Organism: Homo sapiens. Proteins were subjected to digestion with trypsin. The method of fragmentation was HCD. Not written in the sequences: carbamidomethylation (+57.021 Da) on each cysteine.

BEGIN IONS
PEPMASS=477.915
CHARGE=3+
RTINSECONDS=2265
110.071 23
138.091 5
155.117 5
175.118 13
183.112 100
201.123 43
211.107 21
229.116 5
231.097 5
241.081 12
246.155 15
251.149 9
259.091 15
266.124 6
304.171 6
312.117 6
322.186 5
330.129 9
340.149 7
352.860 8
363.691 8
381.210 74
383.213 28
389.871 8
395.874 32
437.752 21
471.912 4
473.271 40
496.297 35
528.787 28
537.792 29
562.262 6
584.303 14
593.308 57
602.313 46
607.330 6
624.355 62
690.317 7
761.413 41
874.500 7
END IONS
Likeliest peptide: Q[Deamidated]VEEALHQLHAR, 0.99
Monoisotopic mass: 1430.7266 Da | Share of listed intensity explained: 78% | Cleavages seen: 10 of 11 | Organism: Homo sapiens | Precursor neutral mass: 1430.723 Da
Peak labels:
m/z 175.118: y1
m/z 246.155: y2
m/z 383.213: y3
m/z 496.297: y4
m/z 624.355: y5
m/z 761.413: y6
m/z 381.210: y6²⁺
m/z 874.500: y7
m/z 437.752: y7²⁺
m/z 473.271: y8²⁺
m/z 537.792: y9²⁺
m/z 602.313: y10²⁺
m/z 229.116: b2
m/z 607.330: y5-NH3
m/z 304.171: y5-NH3²⁺
m/z 528.787: y9-H2O²⁺
m/z 593.308: y10-H2O²⁺
m/z 211.107: b2-H2O
m/z 340.149: b3-H2O
m/z 201.123: a2
m/z 471.912: parent-H2O³⁺
m/z 231.097: internal-EE-CO
m/z 241.081: internal-EE-H2O
m/z 251.149: internal-LH
m/z 259.091: internal-EE
m/z 266.124: internal-HQ
m/z 312.117: internal-EEA-H2O
m/z 322.186: internal-ALH
m/z 330.129: internal-EEA
m/z 110.071: H immonium